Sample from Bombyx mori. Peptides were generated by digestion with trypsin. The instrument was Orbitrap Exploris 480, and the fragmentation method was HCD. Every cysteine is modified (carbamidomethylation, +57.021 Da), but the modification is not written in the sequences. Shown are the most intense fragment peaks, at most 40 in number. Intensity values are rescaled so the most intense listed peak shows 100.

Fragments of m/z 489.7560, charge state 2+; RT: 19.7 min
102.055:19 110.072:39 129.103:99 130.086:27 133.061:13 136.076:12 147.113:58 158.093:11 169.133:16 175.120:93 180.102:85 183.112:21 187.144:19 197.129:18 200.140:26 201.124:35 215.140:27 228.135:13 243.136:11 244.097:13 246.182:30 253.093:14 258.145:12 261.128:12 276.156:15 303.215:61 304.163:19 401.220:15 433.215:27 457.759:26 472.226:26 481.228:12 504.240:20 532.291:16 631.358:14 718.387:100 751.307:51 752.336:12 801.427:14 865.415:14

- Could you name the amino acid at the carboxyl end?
  Arginine (R).

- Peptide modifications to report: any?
  Yes, the peptide bears oxidation on M2.

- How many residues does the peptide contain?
  8 residues in total.

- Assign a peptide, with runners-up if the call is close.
  LM(+15.99)SVNDKR - 0.99

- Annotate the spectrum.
  y1 175.120, y2 303.215, y4 532.291, y5 631.358, y6 718.387, y7 865.415, y7^2+ 433.215, b2 261.128, y1-17 158.093, y3-17 401.220, y7-64 801.427, b2-64 197.129, prec-64^2+ 457.759

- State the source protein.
  Sex-specific storage-protein 1 (SP1, P09179), residues 543 to 550; the same sequence is also encoded elsewhere (other genes: 1).

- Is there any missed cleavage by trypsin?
  1 missed, following K7.